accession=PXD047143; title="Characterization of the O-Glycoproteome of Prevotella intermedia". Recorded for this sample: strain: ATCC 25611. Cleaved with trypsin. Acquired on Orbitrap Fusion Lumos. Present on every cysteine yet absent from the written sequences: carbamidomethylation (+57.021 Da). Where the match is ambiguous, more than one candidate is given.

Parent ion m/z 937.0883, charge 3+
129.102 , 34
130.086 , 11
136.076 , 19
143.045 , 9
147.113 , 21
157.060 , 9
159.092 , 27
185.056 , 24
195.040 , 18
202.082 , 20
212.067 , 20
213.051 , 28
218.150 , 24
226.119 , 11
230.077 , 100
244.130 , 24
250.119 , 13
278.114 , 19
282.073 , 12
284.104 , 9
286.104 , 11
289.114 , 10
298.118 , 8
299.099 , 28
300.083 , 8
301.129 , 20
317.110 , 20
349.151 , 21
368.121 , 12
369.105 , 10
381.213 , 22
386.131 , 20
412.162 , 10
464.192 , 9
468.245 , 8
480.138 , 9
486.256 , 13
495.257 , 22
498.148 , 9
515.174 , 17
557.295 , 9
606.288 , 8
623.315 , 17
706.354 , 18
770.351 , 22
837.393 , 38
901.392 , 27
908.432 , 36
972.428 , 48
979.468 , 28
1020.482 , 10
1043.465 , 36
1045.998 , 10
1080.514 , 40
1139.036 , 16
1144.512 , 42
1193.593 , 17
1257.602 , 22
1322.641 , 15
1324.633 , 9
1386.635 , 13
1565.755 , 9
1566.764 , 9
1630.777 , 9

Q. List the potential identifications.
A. DNSSEWNYALDKELTAAMM(+15.99)QNYAK, probability 0.98

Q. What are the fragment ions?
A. y1 +K at 147.113 | y2 +A at 218.150 | y3 +Y at 381.213 | y4 +N at 495.257 | y5 +Q at 623.315 | y6 +M(+15.99) at 770.351 | y7 +M at 901.392 | y8 +A at 972.428 | y9 +A at 1043.465 | y10 +T at 1144.512 | y11 +L at 1257.602 | y12 +E at 1386.635 | y18(2+) at 1045.998 | y19(2+) +W at 1139.036 | b2 +DN at 230.077 | b3 +S at 317.110 | y1-18 at 129.102 | y1-17 at 130.086 | y5-17 at 606.288 | y6-64 at 706.354 | y7-64 at 837.393 | y8-64 at 908.432 | y9-64 at 979.468 | y10-64 at 1080.514 | y11-64 at 1193.593 | y12-64 at 1322.641 | y14-64 at 1565.755 | b2-18 at 212.067 | b2-17 at 213.051 | b3-18 at 299.099 | b3-17 at 300.083 | b4-18 at 386.131 | b5-18 at 515.174 | a2 at 202.082 | a3 at 289.114 | int. DK at 244.130 | int. NY-28 at 250.119 | int. NY at 278.114 | int. WN at 301.129 | int. NYA at 349.151 | int. WNY at 464.192 | int. LDKE at 486.256 | Imm-Y at 136.076 | Imm-W at 159.092 | y14-64+i at 1566.764

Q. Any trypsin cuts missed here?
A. Cleavage was missed after K12, for a total of 1.